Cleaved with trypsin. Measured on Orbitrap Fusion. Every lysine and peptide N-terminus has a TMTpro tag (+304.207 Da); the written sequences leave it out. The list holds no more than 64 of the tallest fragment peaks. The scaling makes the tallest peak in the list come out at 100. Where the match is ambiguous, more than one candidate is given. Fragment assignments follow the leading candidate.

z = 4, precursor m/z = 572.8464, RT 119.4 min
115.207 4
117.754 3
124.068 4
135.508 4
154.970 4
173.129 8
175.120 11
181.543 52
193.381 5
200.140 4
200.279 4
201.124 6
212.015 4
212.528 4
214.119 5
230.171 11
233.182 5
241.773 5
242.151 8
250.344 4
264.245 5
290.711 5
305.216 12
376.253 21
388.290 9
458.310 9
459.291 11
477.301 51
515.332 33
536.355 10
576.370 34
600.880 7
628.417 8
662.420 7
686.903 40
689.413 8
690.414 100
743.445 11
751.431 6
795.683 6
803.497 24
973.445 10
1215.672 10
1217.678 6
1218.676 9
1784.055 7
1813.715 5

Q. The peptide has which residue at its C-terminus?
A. It is threonine (T).

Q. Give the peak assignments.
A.
173.129	internal TV-CO
201.124	internal TV
214.119	internal VN
305.216	tag ion
376.253	b_1+
459.291	b_2-H2O+
477.301	b_2+
536.355	y_4++
576.370	b_3+
600.880	y_5++
662.420	a_4+
686.903	y_7++
690.414	b_4+
743.445	y_8++
803.497	b_5+
1217.678	b_9+
1218.676	b_9+ M+1

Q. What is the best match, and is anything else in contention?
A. {"ATVNLLGDEKKST": "99%"}

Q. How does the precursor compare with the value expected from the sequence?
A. Calculated m/z: 572.8465; error: -0.2 ppm.